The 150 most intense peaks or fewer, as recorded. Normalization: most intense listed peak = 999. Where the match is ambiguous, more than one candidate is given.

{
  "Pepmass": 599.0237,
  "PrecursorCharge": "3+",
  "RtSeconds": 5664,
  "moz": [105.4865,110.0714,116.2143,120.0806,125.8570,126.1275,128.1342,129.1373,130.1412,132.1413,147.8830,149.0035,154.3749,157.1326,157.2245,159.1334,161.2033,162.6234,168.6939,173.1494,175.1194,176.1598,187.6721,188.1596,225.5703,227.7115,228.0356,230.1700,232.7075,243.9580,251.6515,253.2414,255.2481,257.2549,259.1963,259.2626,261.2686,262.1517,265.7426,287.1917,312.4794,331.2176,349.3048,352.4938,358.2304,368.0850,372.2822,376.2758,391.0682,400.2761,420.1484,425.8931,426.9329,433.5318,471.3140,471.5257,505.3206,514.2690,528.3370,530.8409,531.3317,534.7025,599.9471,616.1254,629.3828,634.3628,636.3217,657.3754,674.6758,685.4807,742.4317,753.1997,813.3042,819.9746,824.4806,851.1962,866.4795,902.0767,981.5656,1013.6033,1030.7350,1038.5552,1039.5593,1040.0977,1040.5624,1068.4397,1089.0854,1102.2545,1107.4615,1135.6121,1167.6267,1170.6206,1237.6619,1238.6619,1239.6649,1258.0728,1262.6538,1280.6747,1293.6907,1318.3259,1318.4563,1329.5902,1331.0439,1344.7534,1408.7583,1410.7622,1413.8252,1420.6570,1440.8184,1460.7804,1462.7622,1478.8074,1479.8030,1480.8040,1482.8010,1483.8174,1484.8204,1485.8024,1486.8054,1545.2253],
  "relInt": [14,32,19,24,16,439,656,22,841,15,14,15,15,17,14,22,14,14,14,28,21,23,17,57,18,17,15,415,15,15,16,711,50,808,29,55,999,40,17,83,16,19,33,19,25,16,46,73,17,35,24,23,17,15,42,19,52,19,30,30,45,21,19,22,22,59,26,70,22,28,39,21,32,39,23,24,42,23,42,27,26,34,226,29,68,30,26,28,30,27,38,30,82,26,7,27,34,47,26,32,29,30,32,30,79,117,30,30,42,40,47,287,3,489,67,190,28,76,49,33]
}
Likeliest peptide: (tmt)-GIAGEFK(tmt)EEK(tmt)
Confidence in the match: 90%
Alternative assignments: none found
Mods: a TMT 6/10/11-plex tag on the N-terminus, a TMT 6/10/11-plex tag on K7 and a TMT 6/10/11-plex tag on K10
Calculated monoisotopic mass: 1794.0496 Da
Cleavages seen: 8 of 9
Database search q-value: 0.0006
Protein's organism: Mytilus galloprovincialis
Measured neutral mass: 1794.049 Da
Annotated peaks: {"130.14": "reporter", "128.13": "reporter", "126.13": "reporter", "230.17": "tag ion", "287.19": "b1", "376.28": "y1", "657.38": "b5", "634.36": "y3", "505.32": "y2", "372.28": "a2", "471.31": "b3", "400.28": "b2", "528.34": "b4", "259.20": "a1", "120.08": "immonium F", "129.14": "reporter", "629.38": "a5"}

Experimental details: The biological material was derived from Mytilus galloprovincialis. Gill proteins extracted in urea/thiourea/CHAPS, pooled (4 gills), acetone-precipitated, reduced, alkylated, trypsin-digested, TMT6plex-labelled, high-pH reversed-phase fractionated (8 fractions); nanoLC-MS/MS on an LTQ Orbitrap Elite. Sample conditions: run type: fraction series; material: gills; mixed conditions: control, solvent control (acetone) and TDCPP 10 µg/L at 7 and 28 days; extract: high pH reversed-phase peptide fraction; fraction: fraction 4. Enzyme: trypsin. The spectra were recorded on LTQ Orbitrap Elite.